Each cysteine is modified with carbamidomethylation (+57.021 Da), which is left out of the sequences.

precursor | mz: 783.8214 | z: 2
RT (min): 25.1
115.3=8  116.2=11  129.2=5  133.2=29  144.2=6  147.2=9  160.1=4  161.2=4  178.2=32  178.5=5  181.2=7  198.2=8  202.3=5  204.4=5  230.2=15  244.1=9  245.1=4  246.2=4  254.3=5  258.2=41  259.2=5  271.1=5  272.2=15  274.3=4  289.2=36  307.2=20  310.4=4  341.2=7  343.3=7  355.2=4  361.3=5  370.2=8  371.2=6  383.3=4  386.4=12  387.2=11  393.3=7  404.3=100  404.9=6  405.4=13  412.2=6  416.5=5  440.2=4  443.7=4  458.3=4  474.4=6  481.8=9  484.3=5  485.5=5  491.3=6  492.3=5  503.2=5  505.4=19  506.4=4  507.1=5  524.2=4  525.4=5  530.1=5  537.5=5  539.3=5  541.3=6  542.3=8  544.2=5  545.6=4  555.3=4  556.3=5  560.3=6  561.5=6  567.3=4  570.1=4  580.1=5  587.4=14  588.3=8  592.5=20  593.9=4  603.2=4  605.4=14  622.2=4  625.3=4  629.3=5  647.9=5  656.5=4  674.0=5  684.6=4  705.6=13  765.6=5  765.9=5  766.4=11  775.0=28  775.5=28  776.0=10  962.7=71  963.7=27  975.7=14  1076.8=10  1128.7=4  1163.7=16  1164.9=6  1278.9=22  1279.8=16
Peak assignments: y1 147.2; y2 307.2; y4 505.4; y5 592.5; y6 705.6; y8 962.7; y8(2+) 481.8; y9 1076.8; y10 1163.7; y11 1278.9; b2 289.2; b4 491.3; b5 605.4; b2-17 272.2; b4-17 474.4; b5-18 587.4; a1 133.2; y3-18 or b3-18 386.4; y3 or b3 404.3; precursor-18(2+) 775.0; y4 M+1 506.4; y8 M+1 963.7; y10 M+1 1164.9; y11 M+1 1279.8
Candidates, best first:
1) CQDSNPCLSTPCK: high
Formula: C60H99N19O24S3
Theoretical neutral mass: 1565.6272 Da
Error: +0.6 ppm
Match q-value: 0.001
Source protein: Neurogenic locus notch homolog protein 1 (Notch1, Q01705)

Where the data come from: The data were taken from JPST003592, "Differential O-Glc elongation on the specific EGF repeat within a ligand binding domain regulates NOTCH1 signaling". The study covers Homo sapiens and Mus musculus. Digestion was done with trypsin. MS/MS on Orbitrap Fusion, fragmentation by HCD. Expect fragment mass errors of up to 0.5 m/z.